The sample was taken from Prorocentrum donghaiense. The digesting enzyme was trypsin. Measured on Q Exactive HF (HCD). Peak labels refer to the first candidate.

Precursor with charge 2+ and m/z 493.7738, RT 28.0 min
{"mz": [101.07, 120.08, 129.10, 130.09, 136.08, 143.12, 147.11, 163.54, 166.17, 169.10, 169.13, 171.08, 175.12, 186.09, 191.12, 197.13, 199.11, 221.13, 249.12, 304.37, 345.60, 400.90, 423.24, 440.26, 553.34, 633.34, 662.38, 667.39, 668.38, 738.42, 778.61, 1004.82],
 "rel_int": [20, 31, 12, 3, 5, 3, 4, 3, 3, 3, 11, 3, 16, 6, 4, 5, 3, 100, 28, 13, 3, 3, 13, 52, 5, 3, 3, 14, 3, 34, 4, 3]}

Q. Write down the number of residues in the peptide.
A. The peptide is 9 residues long.

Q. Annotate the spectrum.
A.
y1: 175.12
y4: 440.26
y5: 553.34
y6: 667.39
y7: 738.42
b2: 249.12
y4-NH3: 423.24
a2: 221.13
internal PA: 169.10
internal AN: 186.09
Imm-F: 120.08

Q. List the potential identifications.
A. TFANLPPAR
How sure: 98%
Alternatives: none found

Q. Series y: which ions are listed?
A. y1, y4, y5, y6 and y7.

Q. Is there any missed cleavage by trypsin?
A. No missed sites.